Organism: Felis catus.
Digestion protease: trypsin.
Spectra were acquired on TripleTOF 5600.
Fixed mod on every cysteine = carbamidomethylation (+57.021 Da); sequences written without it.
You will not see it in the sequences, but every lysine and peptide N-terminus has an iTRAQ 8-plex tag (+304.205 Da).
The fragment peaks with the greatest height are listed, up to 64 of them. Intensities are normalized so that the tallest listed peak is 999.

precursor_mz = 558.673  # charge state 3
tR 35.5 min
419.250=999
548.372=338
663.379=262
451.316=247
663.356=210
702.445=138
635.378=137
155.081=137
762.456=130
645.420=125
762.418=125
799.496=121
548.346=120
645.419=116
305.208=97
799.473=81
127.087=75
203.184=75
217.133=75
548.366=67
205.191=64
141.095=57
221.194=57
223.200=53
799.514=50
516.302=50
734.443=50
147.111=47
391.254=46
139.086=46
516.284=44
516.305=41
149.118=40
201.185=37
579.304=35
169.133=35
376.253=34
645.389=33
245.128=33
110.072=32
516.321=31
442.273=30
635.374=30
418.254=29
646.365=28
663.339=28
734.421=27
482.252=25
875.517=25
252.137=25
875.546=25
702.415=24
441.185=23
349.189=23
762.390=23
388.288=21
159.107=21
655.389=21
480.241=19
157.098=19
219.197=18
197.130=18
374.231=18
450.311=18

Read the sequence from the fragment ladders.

The precursor is at m/z 558.673, its charge is 3+, and its neutral mass is 1672.997 Da.

y ions read from the C-terminal end; the starting point is water plus a proton (19.018):
y1 451.316: +432.298 = K(+304.21)
y2 548.372: +97.056 = P
y3 645.420: +97.048 = P
y4 702.445: +57.025 = G
y5 799.496: +97.051 = P
Gap from the last y ion to MH+: 874.51 = residues left unassigned

b series read N-terminus first; origin at a proton (1.007):
b1 419.250: +418.243 = N with the terminal +304.21
b2 516.305: +97.055 = P
b3 663.379: +147.074 = F
b4 762.456: +99.077 = V

Given the precursor mass, the b ion at 762.456 and the y ion at 799.496 break bonds that are 113.06 apart: L/I

Answer: the peptide is NPFVLPGPPK, with calculated mass 1673.013 Da. The ladders do not distinguish L from I.

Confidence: 0.99
Assignments: {"127.087": "int PG-CO", "155.081": "int PG", "217.133": "int PF-CO", "245.128": "int PF", "349.189": "int PGPP", "391.254": "a1", "419.250": "b1", "451.316": "y1", "516.305": "b2", "548.372": "y2", "635.378": "a3", "645.420": "y3", "663.379": "b3", "702.445": "y4", "734.443": "a4", "762.456": "b4", "799.496": "y5", "875.517": "b5"}